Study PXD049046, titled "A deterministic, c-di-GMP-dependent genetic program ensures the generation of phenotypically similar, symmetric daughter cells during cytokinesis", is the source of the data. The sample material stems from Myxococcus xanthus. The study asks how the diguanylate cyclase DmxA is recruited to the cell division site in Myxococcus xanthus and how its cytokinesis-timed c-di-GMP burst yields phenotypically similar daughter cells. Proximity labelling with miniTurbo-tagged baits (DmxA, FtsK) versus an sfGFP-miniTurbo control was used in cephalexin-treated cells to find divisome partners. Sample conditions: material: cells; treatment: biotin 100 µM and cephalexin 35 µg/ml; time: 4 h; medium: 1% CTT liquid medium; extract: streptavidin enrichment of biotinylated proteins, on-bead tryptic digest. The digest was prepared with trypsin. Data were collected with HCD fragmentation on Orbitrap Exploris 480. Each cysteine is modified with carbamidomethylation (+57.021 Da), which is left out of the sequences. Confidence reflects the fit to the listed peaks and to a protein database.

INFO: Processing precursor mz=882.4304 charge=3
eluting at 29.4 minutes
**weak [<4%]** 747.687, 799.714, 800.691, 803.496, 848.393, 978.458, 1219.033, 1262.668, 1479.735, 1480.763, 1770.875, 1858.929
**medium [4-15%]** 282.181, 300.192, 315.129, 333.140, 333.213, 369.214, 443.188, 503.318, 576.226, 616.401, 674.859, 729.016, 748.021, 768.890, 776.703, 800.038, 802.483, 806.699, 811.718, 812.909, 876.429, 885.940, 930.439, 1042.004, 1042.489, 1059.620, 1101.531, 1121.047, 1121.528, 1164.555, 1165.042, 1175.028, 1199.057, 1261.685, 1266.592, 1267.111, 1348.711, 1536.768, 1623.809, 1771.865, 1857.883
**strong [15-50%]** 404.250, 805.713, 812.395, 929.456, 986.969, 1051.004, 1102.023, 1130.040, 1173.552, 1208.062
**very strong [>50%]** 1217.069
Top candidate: LVSSGTQDSFSGMSSDEKWLVASVK
Confidence in the match: 0.99
Elemental formula: C114H181N29O41S
Monoisotopic mass: 2644.2690 Da
Matched intensity: 74%
Bond coverage: 20 of 24
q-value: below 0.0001
Measured neutral mass: 2644.269 Da
Order taken from the database: S15-D16, E17-K18, S23-K25
Assigned peaks: 1217.07 -> y23^2, 986.97 -> y18^2, 1173.55 -> y22^2, 1130.04 -> y21^2, 929.46 -> y17^2, 1051.00 -> y19^2, 404.25 -> y4, 1208.06 -> y23-18^2, 300.19 -> b3, 1101.53 -> y20^2, 885.94 -> y16^2, 333.21 -> y3, 1042.49 -> y19-17^2, 1348.71 -> y12, 1623.81 -> y15, 802.48 -> y7, 503.32 -> y5, 616.40 -> y6, 1536.77 -> y14, 768.89 -> y14^2, 1059.62 -> y9, 811.72 -> y23^3, 1165.04 -> y22-17^2, 1121.53 -> b21^2, 1261.69 -> y11, 333.14 -> internal SSGT, 876.43 -> prec-18^3, 1266.59 -> y24^2, 674.86 -> y12^2, 369.21 -> b4-18, 1771.87 -> y16+i, 282.18 -> b3-18, 1164.56 -> y22-18^2, 1042.00 -> y19-18^2, 1770.88 -> y16, 978.46 -> y18-17^2, 1479.74 -> y13